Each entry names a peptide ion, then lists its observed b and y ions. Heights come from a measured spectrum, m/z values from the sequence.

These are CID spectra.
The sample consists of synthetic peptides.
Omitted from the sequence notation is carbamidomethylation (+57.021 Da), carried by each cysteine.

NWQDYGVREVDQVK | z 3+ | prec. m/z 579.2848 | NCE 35
245.137 1 y4^2+
246.181 1 y2
301.130 7 b2
359.193 1 y6^2+
374.240 3 y3
429.188 3 b3
437.243 2 y7^2+
486.777 2 y8^2+
489.267 1 y4
510.238 1 b8^2+
515.288 6 y9^2+
544.215 6 b4
574.760 1 b9^2+
588.335 1 y5
596.820 11 y10^2+
624.294 1 b10^2+
654.333 16 y11^2+
681.807 1 b11^2+
707.278 1 b5
717.378 1 y6
718.362 100 y12^2+
764.300 1 b6
795.371 1 b13^2+
811.402 4 y13^2+
863.368 1 b7
873.479 1 y7
972.547 1 y8
1029.569 1 y9
1148.512 1 b9
1192.632 1 y10
1247.580 1 b10

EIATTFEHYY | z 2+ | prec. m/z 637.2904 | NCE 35
182.081 1 y1
243.134 8 b2
314.171 4 b3
345.145 7 y2
379.661 17 y5^2+
415.219 4 b4
430.185 2 y6^2+
465.222 1 b8^2+
480.709 60 y7^2+
482.203 24 y3
516.227 19 y8^2+
516.266 19 b5
546.753 3 b9^2+
572.769 1 y9^2+
611.246 45 y4
663.335 3 b6
758.314 85 y5
792.377 2 b7
859.362 100 y6
929.436 4 b8
960.410 39 y7
1031.447 51 y8
1092.500 5 b9
1144.531 1 y9

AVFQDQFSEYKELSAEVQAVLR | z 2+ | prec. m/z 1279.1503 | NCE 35
387.271 2 y3
446.240 1 b4
458.309 5 y4
561.267 3 b5
586.367 13 y5
672.317 2 b11^2+
685.436 28 y6
689.325 3 b6
736.838 1 b12^2+
753.420 2 y13^2+
793.380 1 b13^2+
814.478 19 y7
836.394 7 b7
861.457 3 y15^2+
872.415 1 b15^2+
885.515 33 y8
923.426 4 b8
934.991 5 y16^2+
936.936 1 b16^2+
972.547 81 y9
986.470 1 b17^2+
999.021 34 y17^2+
1050.500 2 b18^2+
1052.468 8 b9
1056.534 12 y18^2+
1085.631 69 y10
1086.018 69 b19^2+
1120.563 12 y19^2+
1135.552 1 b20^2+
1194.098 51 y20^2+
1214.674 100 y11
1215.532 21 b10
1243.632 4 y21^2+
1342.769 62 y12
1343.627 8 b11
1472.669 28 b12
1505.832 77 y13
1585.753 32 b13
1634.875 24 y14
1672.785 9 b14
1721.907 67 y15
1743.822 6 b15
1868.975 30 y16
1872.865 13 b16
1971.933 8 b17
1997.034 11 y17

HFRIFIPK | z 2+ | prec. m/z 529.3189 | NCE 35
244.166 32 y2
285.135 3 b2
351.198 6 b5^2+
357.250 2 y3
387.255 1 y6^2+
407.740 8 b6^2+
441.236 2 b3
456.266 15 b7^2+
460.789 3 y7^2+
504.318 4 y4
554.320 2 b4
617.402 3 y5
701.388 7 b5
773.503 5 y6
814.472 100 b6
911.525 2 b7
920.572 6 y7

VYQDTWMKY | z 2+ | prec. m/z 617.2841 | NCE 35
182.081 9 y1
263.139 28 b2
310.176 40 y2
314.152 1 y4^2+
364.675 1 y5^2+
391.198 13 b3
422.189 1 y6^2+
441.217 19 y3
486.218 22 y7^2+
506.225 9 b4
526.747 10 b8^2+
567.750 22 y8^2+
607.272 11 b5
627.296 13 y4
728.344 15 y5
793.352 21 b6
843.371 53 y6
924.392 54 b7
971.429 100 y7
1052.487 35 b8
1134.492 9 y8

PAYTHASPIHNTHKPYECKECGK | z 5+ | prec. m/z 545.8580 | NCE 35
169.097 4 b2
204.134 2 y2
207.772 1 y5^3+
247.107 1 y4^2+
261.116 3 y6^3+
285.637 47 b5^2+
304.130 1 y7^3+
311.155 3 y5^2+
321.156 19 b6^2+
332.160 5 b3
358.485 3 y8^3+
359.182 4 b10^3+
364.672 39 b7^2+
391.170 66 y6^2+
397.196 16 b11^3+
413.198 8 b8^2+
430.879 14 b12^3+
433.208 8 b4
433.534 8 y10^3+
455.691 10 y7^2+
469.740 11 b9^2+
476.565 7 b13^3+
479.220 13 y11^3+
493.208 19 y4
519.264 29 b14^3+
537.223 100 y8^2+
550.917 3 y13^3+
551.615 1 b15^3+
570.267 16 b5
585.750 44 y9^2+
595.291 12 b11^2+
596.603 21 y14^3+
605.969 11 b16^3+
621.302 11 y5
634.298 15 y15^3+
641.304 15 b6
645.815 27 b12^2+
648.983 71 b17^3+
666.649 98 y16^3+
695.660 70 y17^3+
702.327 13 b18^3+
714.344 11 b13^2+
718.326 26 y11^2+
719.339 42 y18^3+
728.336 7 b7
768.850 14 y12^2+
778.392 2 b14^2+
781.333 7 y6
798.707 3 y20^3+
825.872 9 y13^2+
826.918 15 b15^2+
841.383 2 b21^3+
860.390 2 b22^3+
876.741 1 y22^3+
894.401 6 y14^2+
910.376 3 y7
938.473 4 b9
972.971 1 b17^2+
999.470 2 y16^2+
1042.986 1 y17^2+
1073.439 1 y8
1075.532 1 b10
1078.504 1 y18^2+
1170.492 7 y9
1298.587 1 y10

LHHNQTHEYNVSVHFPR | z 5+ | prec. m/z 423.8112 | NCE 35
130.075 2 b3^3+
168.089 1 b4^3+
175.119 18 y1
186.105 9 y4^3+
194.608 7 b3^2+
210.124 8 y3^2+
219.127 8 y5^3+
248.138 2 y6^3+
251.150 25 b2
272.172 54 y2
278.653 85 y4^2+
281.161 20 y7^3+
290.144 15 b7^3+
315.659 12 b5^2+
319.175 2 y8^3+
328.187 26 y5^2+
333.158 24 b8^3+
366.183 11 b6^2+
371.703 100 y6^2+
373.530 15 y9^3+
387.513 43 b9^3+
388.209 17 b3
419.240 48 y3
421.238 1 y7^2+
434.712 24 b7^2+
462.230 27 y11^3+
478.259 84 y8^2+
495.913 29 y12^3+
499.234 36 b8^2+
520.583 6 b13^3+
538.599 13 y13^3+
556.299 81 y4
559.791 41 y9^2+
566.269 26 b14^3+
576.613 25 y14^3+
580.765 16 b9^2+
615.292 11 b15^3+
622.299 8 y15^3+
624.312 12 y10^2+
630.311 6 b5
637.787 67 b10^2+
647.643 11 b16^3+
655.367 5 y5
687.321 16 b11^2+
692.841 2 y11^2+
730.837 22 b12^2+
731.358 22 b6
742.399 11 y6
743.365 12 y12^2+
780.371 2 b13^2+
841.468 1 y7
864.416 1 y14^2+
868.417 1 b7
955.511 1 y8
997.460 1 b8

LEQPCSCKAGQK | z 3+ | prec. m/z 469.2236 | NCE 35
138.089 1 y2^2+
147.113 1 y1
202.119 1 y4^2+
243.134 29 b2
266.166 1 y5^2+
275.171 1 y2
332.193 1 y3
346.181 1 y6^2+
371.193 12 b3
389.697 4 y7^2+
403.230 2 y4
518.239 99 y9^2+
531.325 1 y5
537.739 1 b9^2+
566.250 1 b10^2+
582.268 100 y10^2+
628.276 1 b5
630.279 1 b11^2+
646.790 32 y11^2+
691.356 1 y6
778.388 1 y7
875.339 1 b7
938.418 1 y8
1003.434 1 b8
1035.471 1 y9

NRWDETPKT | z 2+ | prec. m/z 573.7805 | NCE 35
248.160 5 y2
271.151 6 b2
286.632 1 b4^2+
288.155 1 y5^2+
345.213 24 y3
351.154 1 b5^2+
401.678 3 b6^2+
446.261 13 y4
450.204 3 b7^2+
457.231 4 b3
514.251 11 b8^2+
516.759 1 y8^2+
690.330 1 y6
701.300 27 b5
802.348 100 b6
876.410 2 y7
899.401 1 b7
1027.496 4 b8
1032.511 1 y8